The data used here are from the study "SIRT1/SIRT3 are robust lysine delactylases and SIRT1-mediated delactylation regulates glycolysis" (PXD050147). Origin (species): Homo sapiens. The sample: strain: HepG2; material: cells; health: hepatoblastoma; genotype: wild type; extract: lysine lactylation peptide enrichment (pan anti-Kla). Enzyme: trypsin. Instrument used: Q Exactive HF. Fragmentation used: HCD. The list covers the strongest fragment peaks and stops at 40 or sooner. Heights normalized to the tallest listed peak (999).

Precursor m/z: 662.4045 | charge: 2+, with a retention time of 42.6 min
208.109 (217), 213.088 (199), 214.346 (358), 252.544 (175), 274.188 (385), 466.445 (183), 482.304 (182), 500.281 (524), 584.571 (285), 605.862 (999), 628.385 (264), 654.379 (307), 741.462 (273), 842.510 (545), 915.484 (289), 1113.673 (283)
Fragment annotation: {"605.862": "y(10)++", "842.510": "y(7)", "500.281": "y(4)", "274.188": "y(2)", "1113.673": "y(9)", "741.462": "y(6)", "628.385": "y(5)", "482.304": "b(4)"}
Proposed peptides:
- LPAK[+72.0211]TLKPEVR	90%
Modified residues: lactylation on K4; Molecular formula: C60H106N16O17; Calculated mass: 1322.7922 Da; Intensity explained: 63%; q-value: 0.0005; From protein: E3 SUMO-protein ligase PIAS4 (PIAS4, Q8N2W9); Residues: 122-132; Taxon: Homo sapiens; Observed mass: 1322.794 Da; Stretches of unproven order: A3-K4, P8-E9, V10-R11